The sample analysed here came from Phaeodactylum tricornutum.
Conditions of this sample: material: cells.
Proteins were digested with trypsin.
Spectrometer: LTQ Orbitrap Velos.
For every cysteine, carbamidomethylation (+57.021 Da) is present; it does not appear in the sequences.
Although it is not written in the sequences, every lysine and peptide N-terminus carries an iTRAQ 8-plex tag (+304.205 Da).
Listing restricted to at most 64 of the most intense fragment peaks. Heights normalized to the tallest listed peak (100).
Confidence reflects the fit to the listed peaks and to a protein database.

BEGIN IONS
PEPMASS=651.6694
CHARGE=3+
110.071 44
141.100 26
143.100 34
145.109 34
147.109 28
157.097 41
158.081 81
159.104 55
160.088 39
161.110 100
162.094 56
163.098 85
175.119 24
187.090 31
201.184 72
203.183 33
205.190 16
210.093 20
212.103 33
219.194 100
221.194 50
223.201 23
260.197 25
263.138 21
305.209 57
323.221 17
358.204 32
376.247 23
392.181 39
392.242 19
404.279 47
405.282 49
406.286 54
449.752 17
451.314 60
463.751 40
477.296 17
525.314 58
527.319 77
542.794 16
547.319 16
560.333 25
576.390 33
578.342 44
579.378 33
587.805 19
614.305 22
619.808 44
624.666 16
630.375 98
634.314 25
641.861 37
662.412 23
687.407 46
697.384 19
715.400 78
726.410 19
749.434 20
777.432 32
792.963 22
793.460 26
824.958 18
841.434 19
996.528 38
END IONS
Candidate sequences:
1. ATTHPNWDM[+15.9949]GAK (0.99)
Molecular formula: C71[13C]14H133N23[15N]2O25S; Calculated mass: 1952.0036 Da; Error: -8.8 ppm; Explained intensity: 28%; Bond coverage: 9 of 11; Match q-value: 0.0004; Protein's organism: Phaeodactylum tricornutum; Measured neutral mass: 1951.986 Da
Interpreted peaks: 715.400 b4, 451.314 y1, 305.209 intact tag, 687.407 a4, 110.071 immonium H, 619.808 y8²⁺, 578.342 b3, 463.751 b6²⁺, 579.378 y3, 358.204 b4²⁺, 777.432 y5-CH4SO, 560.333 b3-H2O, 662.412 y4-CH4SO, 376.247 b1, 614.305 b8²⁺, 841.434 y5, 587.805 y8-CH4SO²⁺, 726.410 y4, 697.384 b4-H2O, 477.296 b2